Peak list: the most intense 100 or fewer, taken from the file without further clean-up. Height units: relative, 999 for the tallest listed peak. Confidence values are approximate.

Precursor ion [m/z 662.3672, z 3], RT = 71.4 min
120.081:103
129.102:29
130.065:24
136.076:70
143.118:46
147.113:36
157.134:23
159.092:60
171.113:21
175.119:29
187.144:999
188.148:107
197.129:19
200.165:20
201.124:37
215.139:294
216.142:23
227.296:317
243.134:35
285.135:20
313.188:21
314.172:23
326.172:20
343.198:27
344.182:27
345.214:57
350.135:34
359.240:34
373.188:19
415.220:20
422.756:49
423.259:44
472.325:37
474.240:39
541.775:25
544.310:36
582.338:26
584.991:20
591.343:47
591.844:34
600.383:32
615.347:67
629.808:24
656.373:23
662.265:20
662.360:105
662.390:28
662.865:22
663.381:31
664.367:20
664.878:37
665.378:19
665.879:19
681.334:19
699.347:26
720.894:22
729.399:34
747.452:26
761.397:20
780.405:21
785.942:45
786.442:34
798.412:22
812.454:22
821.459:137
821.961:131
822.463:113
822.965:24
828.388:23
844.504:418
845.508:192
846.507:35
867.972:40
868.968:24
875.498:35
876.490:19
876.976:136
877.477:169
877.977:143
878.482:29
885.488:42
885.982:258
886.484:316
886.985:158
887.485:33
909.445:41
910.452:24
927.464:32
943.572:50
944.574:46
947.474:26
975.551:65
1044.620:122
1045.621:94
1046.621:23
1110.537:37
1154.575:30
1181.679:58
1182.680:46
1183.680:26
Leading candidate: TLQ[+0.9840]ALEFHTVPFQLLAR, secure, 99%
Precursor mass error: +0.8 ppm
Intensity explained: 74%
Bonds covered: 14 of 16
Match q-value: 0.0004
Protein's organism: Homo sapiens
Residues the ladder does not order: T1-L2, L15-A16
Marked peaks: [(175.119, "y1"), (359.240, "y3"), (472.325, "y4"), (600.383, "y5"), (747.452, "y6"), (844.504, "y7"), (422.756, "y7++"), (943.572, "y8"), (1044.620, "y9"), (1181.679, "y10"), (591.343, "y10++"), (664.878, "y11++"), (729.399, "y12++"), (785.942, "y13++"), (821.459, "y14++"), (885.982, "y15++"), (215.139, "b2"), (344.182, "b3"), (415.220, "b4"), (582.338, "y10-H2O++"), (812.454, "y14-H2O++"), (876.976, "y15-H2O++"), (197.129, "b2-H2O"), (326.172, "b3-H2O"), (187.144, "a2"), (201.124, "internal TV"), (243.134, "internal LQ[+0.9840]"), (285.135, "internal FH"), (314.172, "internal LQ[+0.9840]A"), (373.188, "internal PFQ"), (120.081, "imm F"), (188.148, "a2 13C"), (216.142, "b2 13C"), (423.259, "y7++ 13C"), (591.844, "y10++ 13C"), (665.378, "y11++ 13C"), (665.879, "y11++ 13C2"), (786.442, "y13++ 13C"), (821.961, "y14++ 13C"), (822.463, "y14++ 13C2"), (822.965, "y14++ 13C3"), (845.508, "y7 13C"), (846.507, "y7 13C2"), (877.477, "y15-H2O++ 13C"), (877.977, "y15-H2O++ 13C2"), (878.482, "y15-H2O++ 13C3"), (886.484, "y15++ 13C"), (886.985, "y15++ 13C2"), (887.485, "y15++ 13C3"), (944.574, "y8 13C"), (1045.621, "y9 13C"), (1046.621, "y9 13C2"), (1182.680, "y10 13C"), (1183.680, "y10 13C2")]

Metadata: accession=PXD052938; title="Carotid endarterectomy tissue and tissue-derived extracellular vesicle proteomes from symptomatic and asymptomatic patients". Organism of origin: Homo sapiens. Digestion of the proteins employed trypsin. The mass spectrometer used was Orbitrap Exploris 480, with HCD as the fragmentation method.